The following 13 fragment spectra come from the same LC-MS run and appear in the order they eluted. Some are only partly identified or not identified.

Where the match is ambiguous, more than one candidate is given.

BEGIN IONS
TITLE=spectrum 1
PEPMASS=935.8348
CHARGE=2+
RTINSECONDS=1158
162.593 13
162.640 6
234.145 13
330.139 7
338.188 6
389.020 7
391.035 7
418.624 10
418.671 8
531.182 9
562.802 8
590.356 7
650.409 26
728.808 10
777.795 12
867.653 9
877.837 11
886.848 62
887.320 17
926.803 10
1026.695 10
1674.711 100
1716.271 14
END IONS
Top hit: NSQEES(ph)EDS(ph)DDKLSK (confidence 45%) or NS(ph)QEESEDS(ph)DDKLSK (confidence 10%) or NS(ph)QEES(ph)EDSDDKLSK (confidence 5%)
The peaks do not settle the modification site.
Annotated peaks for the leading candidate:
y2 234.145
y5 590.356
b3 330.139
precursor-H3PO4 2+ 886.848

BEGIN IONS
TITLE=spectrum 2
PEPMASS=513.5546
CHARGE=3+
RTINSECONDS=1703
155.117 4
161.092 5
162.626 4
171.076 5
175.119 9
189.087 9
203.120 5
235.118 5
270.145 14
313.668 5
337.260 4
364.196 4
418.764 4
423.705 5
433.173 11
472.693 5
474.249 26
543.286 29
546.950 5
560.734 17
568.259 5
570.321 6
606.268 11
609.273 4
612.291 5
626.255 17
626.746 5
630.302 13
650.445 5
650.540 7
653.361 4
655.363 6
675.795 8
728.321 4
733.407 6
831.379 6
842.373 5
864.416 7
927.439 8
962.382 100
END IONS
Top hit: STVMSAPHSS(ph)PAMR (confidence 85%) or STVMSAPHS(ph)SPAMR (confidence 15%)
The peaks do not settle the modification site.
Elemental formula: C59H100N19O23PS2 | Precursor mass error: +0.1 ppm | Bond coverage: 6 of 13
Annotated peaks for the leading candidate:
y1 175.119
y4 474.249
y7 2+ 433.173
y10 2+ 560.734
y11 2+ 626.255
y12 2+ 675.795
b2 189.087
y6-H3PO4 630.302
y8-H3PO4 864.416
y8-H2O 2+ 472.693
b2-H2O 171.076
b3-H2O 270.145
b12-H3PO4 2+ 568.259
a2 161.092
int PH 235.118

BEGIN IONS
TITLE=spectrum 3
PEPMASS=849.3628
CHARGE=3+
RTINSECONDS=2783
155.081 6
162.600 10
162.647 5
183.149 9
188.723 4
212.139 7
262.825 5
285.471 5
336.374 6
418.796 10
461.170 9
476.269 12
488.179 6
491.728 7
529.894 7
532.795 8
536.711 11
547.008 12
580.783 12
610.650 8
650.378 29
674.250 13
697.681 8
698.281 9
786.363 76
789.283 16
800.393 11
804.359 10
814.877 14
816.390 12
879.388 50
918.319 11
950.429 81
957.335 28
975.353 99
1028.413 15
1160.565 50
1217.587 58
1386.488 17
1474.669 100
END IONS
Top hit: DGDKEEDEGPPC(cam)GPIAC(cam)NETVEK (confidence 90%)
Elemental formula: C102H160N28O44S2 | Precursor mass error: +3.2 ppm | Bond coverage: 10 of 22 | From protein: Proteasome activator complex subunit 1 (psme1, A0A6P6J8X0)
Annotated peaks:
y4 476.269
y7 879.388
y8 950.429
y10 1160.565
y10 2+ 580.783
y11 1217.587
y13 1474.669
y14 2+ 786.363
y15 2+ 814.877
b6 674.250
b7 789.283
b8 918.319
b9 975.353
b9 2+ 488.179
b10 2+ 536.711
b13 1386.488
b9-H2O 957.335
int GP 155.081

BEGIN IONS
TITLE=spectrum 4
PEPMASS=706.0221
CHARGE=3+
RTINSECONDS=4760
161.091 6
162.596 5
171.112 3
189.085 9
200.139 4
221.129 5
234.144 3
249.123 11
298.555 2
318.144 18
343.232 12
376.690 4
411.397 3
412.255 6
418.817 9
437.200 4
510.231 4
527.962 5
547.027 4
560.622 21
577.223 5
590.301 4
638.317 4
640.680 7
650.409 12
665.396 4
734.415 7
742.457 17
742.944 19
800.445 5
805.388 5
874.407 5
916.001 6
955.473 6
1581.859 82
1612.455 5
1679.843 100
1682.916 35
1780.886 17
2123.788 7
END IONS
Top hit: STFTPPALSAKS(ph)PLKS(ph)PVK (confidence 80%) or STFTPPALS(ph)AKSPLKS(ph)PVK (confidence 10%)
The peaks do not settle the modification site.
Annotated peaks for the leading candidate:
y3 343.232
y4 510.231
y5 638.317
y15 1679.843
y16 1780.886
b2 189.085
b4 437.200
y4-H3PO4 412.255
y15-H3PO4 1581.859
y16-H3PO4 1682.916
b3-H2O 318.144
b10-H2O 955.473
a2 161.091
int AK 200.139
int TF-CO 221.129
int TF 249.123

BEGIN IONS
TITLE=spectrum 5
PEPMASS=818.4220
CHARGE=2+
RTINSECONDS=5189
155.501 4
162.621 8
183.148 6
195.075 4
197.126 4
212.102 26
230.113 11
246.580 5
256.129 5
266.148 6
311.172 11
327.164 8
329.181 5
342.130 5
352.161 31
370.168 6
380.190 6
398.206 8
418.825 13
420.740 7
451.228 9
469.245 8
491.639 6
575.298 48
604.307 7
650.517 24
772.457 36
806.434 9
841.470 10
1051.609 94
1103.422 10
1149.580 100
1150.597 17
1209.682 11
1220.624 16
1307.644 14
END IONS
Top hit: AASVSAPIS(ph)PTQSLVK (confidence 90%)
Elemental formula: C68H119N18O26P | Precursor mass error: +0.9 ppm | Bond coverage: 5 of 15 | From protein: Ras-associated and pleckstrin homology domains-containing protein 1-like isoform X1 (LOC113108861, A0A6P6Q4I8)
Annotated peaks:
y7 772.457
y10 1149.580
y10 2+ 575.298
y11 1220.624
y12 1307.644
b3 230.113
b4 329.181
y8-H3PO4 841.470
y10-H3PO4 1051.609
y12-H3PO4 1209.682
b3-H2O 212.102
b4-H2O 311.172
b5-H2O 398.206
b6-H2O 469.245
int SAP 256.129
int PTQ 327.164

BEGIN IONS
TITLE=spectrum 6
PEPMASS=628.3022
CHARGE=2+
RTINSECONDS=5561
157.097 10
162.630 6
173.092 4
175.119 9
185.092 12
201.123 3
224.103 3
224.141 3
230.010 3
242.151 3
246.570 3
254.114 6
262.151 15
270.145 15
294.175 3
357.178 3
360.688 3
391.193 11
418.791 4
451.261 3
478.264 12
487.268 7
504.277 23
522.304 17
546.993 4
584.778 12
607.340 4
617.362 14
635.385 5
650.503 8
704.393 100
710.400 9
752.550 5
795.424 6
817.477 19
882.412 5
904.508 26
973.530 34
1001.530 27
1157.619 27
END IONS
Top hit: SPS(ph)SLSLLESR (confidence 98%)
Elemental formula: C49H87N14O22P | Precursor mass error: +3.3 ppm | Bond coverage: 10 of 10
Annotated peaks:
y1 175.119
y2 262.151
y3 391.193
y4 504.277
y5 617.362
y6 704.393
y7 817.477
y8 904.508
y10 2+ 584.778
b2 185.092
y9-H3PO4 973.530
y9-H3PO4 2+ 487.268
b3-H3PO4 254.114
a2 157.097
int SL 201.123

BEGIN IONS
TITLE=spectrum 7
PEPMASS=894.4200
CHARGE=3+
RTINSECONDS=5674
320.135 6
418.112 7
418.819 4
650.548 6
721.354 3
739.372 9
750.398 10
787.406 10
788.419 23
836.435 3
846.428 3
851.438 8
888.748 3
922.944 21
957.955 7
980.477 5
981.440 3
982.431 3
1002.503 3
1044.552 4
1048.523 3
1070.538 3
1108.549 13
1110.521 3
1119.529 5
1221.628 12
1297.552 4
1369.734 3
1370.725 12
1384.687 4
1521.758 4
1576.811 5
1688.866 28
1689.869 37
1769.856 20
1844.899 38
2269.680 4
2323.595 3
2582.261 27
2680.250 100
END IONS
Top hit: SGAQT(ph)PKSPPEHYLQETPLMFSR (confidence 45%) or S(ph)GAQTPKSPPEHYLQETPLMFSR (confidence 30%) or SGAQTPKS(ph)PPEHYLQETPLMFSR (confidence 15%)
The peaks do not settle the modification site.
Annotated peaks for the leading candidate:
y6 750.398
y7 851.438
y8 980.477
y9 1108.549
y10 1221.628
y11 1384.687
y12 1521.758
y15 1844.899
y15 2+ 922.944
b12 1297.552
y16-NH3 2+ 957.955
y18-NH3 2+ 1070.538
b8-H3PO4 739.372
b9-H3PO4 836.435
precursor-NH3 3+ 888.748

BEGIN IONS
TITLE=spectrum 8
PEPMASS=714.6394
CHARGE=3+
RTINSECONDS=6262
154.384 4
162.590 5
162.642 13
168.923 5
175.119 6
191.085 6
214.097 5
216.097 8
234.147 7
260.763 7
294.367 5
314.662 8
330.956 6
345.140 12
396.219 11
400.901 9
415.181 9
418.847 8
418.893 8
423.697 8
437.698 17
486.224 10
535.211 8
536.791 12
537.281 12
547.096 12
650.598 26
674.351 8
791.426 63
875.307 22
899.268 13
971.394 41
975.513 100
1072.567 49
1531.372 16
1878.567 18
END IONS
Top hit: SMS(ph)PHSVS(ph)PPPSPEIFASK (confidence 30%) or S(ph)MSPHSVS(ph)PPPSPEIFASK (confidence 25%) or S(ph)MS(ph)PHSVSPPPSPEIFASK (confidence 15%) or SMS(ph)PHS(ph)VSPPPSPEIFASK (confidence 5%)
The peaks do not settle the modification site.
Annotated peaks for the leading candidate:
y2 234.147
y7 791.426
y7 2+ 396.219
y9 975.513
y10 1072.567
y10 2+ 536.791
b8-H3PO4 875.307
b10-H3PO4 2+ 535.211
a2 191.085

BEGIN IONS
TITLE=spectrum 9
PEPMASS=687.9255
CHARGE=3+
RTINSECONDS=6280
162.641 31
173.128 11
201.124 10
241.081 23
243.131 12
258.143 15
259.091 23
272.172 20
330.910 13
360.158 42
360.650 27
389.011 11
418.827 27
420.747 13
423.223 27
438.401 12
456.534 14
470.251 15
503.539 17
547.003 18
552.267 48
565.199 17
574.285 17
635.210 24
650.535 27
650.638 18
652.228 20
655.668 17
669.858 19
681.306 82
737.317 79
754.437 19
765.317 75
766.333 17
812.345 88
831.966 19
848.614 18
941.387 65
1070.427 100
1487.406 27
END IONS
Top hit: QHDS(ph)DSLEEEMEEFEK (confidence 65%) or QHDSDS(ph)LEEEMEEFEK (confidence 30%)
The peaks do not settle the modification site.
From protein: Pre-B-cell leukemia transcription factor-interacting protein 1-like isoform X1 (LOC113062202, A0A6P6LT18)
Annotated peaks for the leading candidate:
y3 423.223
y4 552.267
y5 681.306
y6 812.345
y7 941.387
y8 1070.427
y2-H2O 258.143
b5-H3PO4 565.199
b6-H3PO4 652.228
b7-H3PO4 765.317
int SL-CO 173.128
int SL 201.124
int EE-H2O 241.081
int LE 243.131
int EE 259.091

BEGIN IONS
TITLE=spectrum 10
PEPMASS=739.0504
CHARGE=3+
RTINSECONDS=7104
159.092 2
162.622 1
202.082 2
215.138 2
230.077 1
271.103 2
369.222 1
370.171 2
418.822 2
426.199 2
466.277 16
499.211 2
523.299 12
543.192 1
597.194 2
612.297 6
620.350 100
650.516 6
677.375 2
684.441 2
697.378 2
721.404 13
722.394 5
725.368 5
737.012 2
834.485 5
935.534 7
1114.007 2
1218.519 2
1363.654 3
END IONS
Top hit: SNS(ph)VEIIKESLTLTPGPPPR (confidence 95%) or S(ph)NSVEIIKESLTLTPGPPPR (confidence 5%)
The peaks do not settle the modification site.
Elemental formula: C94H160N25O34P | Precursor mass error: -0.2 ppm | Bond coverage: 9 of 19
Annotated peaks for the leading candidate:
y3 369.222
y4 466.277
y5 523.299
y6 620.350
y7 721.404
y8 834.485
y9 935.534
b2 202.082
b5 597.194
b3-H3PO4 271.103
b4-H3PO4 370.171
b5-H3PO4 499.211
b6-H3PO4 612.297
b12-H2O 1363.654
int LT 215.138

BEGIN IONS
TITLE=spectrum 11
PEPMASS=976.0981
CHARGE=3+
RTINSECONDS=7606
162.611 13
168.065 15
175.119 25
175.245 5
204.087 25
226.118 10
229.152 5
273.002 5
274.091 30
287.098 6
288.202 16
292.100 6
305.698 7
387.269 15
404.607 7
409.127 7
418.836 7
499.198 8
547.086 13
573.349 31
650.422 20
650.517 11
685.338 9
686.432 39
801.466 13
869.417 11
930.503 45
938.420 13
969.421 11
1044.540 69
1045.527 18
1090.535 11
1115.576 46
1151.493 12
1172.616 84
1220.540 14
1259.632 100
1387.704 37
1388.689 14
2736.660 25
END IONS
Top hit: GSVSS(ph)PHGS(ph)PTLSGQQSGANEDIWVLR (confidence 35%) or GSVS(ph)SPHGS(ph)PTLSGQQSGANEDIWVLR (confidence 10%) or GSVSS(ph)PHGSPTLS(ph)GQQSGANEDIWVLR (confidence 10%) or GSVS(ph)S(ph)PHGSPTLSGQQSGANEDIWVLR (confidence 5%)
The peaks do not settle the modification site.
Annotated peaks for the leading candidate:
y1 175.119
y2 288.202
y3 387.269
y4 573.349
y5 686.432
y6 801.466
y7 930.503
y8 1044.540
y9 1115.576
y10 1172.616
y11 1259.632
y12 1387.704
y12-H2O 2+ 685.338
b3-H2O 226.118

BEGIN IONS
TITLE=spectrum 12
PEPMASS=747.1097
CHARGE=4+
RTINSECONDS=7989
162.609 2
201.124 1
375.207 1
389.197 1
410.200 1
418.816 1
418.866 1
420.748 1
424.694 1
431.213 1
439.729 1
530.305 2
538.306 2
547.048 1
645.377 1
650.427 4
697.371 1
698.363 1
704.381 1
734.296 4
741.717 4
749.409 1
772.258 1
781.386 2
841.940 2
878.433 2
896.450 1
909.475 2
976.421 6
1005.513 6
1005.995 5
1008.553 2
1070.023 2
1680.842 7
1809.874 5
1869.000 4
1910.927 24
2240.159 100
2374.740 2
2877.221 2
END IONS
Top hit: ARQS(ph)PNLEVTEDEDLSLVKENPFFK (confidence 90%)
Elemental formula: C128H202N33O47P | Precursor mass error: -2.4 ppm | Bond coverage: 10 of 24 | From protein: Mitotic interactor and substrate of PLK1-like (LOC113050900, A0A6P6KCS5)
Annotated peaks:
y4 538.306
y6 781.386
y7 909.475
y8 1008.553
y14 1680.842
y15 1809.874
y16 1910.927
y17 2+ 1005.513
y18 2+ 1070.023
b6 734.296
b8 976.421
y15-H2O 2+ 896.450
b7-H3PO4 749.409
b7-H3PO4 2+ 375.207
b8-H3PO4 878.433
b8-H3PO4 2+ 439.729

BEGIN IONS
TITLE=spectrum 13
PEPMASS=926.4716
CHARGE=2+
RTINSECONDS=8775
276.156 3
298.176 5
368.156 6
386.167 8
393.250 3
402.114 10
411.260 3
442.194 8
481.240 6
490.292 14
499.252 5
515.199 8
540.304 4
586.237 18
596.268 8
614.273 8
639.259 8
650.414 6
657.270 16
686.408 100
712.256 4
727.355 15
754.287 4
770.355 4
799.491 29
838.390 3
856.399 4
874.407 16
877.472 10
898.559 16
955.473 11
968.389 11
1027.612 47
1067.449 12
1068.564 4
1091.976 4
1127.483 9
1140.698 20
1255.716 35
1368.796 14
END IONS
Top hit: TAS(ph)GSLDIEVIPVTIEK (confidence 50%) or T(ph)ASGSLDIEVIPVTIEK (confidence 35%) or TASGS(ph)LDIEVIPVTIEK (confidence 15%)
The peaks do not settle the modification site.
From protein: Formin-like protein 1 (LOC113097172, A0A6P6PC64)
Annotated peaks for the leading candidate:
y2 276.156
y4 490.292
y6 686.408
y7 799.491
y8 898.559
y9 1027.612
y10 1140.698
y11 1255.716
y12 1368.796
b7 712.256
b5-H3PO4 386.167
b6-H3PO4 499.252
b7-H3PO4 614.273
b8-H3PO4 727.355
b9-H3PO4 856.399
b10-H3PO4 955.473
b11-H3PO4 1068.564
precursor-H3PO4 2+ 877.472
int PVT 298.176
int IPVT 411.260
int PVTIE 540.304

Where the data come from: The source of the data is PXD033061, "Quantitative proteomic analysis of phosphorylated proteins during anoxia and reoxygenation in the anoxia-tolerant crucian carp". Taxonomy: Carassius carassius. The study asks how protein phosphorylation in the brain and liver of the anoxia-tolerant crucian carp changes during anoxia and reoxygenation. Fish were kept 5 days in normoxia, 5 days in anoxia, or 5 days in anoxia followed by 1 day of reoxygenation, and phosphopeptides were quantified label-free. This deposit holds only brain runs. Experimental condition: material: brain; extract: phosphopeptides (TiO2 enrichment). Protein cleavage by trypsin. The instrument was Q Exactive.